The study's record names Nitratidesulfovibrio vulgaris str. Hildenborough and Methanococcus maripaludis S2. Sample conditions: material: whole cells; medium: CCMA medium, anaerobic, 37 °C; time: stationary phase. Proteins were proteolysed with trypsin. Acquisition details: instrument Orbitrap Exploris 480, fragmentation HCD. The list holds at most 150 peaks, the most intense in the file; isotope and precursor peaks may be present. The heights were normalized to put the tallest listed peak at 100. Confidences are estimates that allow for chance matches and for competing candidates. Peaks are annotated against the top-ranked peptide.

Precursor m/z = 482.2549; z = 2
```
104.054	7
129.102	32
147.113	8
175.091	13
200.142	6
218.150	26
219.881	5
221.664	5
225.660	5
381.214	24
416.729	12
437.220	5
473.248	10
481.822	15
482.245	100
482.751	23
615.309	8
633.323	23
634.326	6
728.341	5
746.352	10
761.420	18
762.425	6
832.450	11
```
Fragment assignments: [(147.113, "y1 +K"), (218.150, "y2 +A"), (633.323, "y6"), (761.420, "y7 +K"), (381.214, "y7^2+"), (832.450, "y8 +A"), (416.729, "y8^2+"), (746.352, "b7"), (129.102, "y1-H2O"), (200.142, "y2-H2O"), (615.309, "y6-H2O"), (728.341, "b7-H2O"), (175.091, "a2"), (473.248, "precursor-H2O^2+"), (104.054, "imm(M)"), (634.326, "y6 13C"), (762.425, "y7 13C")]
Sequence: MAKGDKDAK
Certainty: almost certain
Mods: none; Monoisotopic mass: 962.4855 Da; Mass error: +10.1 ppm; Intensity explained: 59%; Taxon: Nitratidesulfovibrio vulgaris; Order not fixed by the main ion series: G4-D7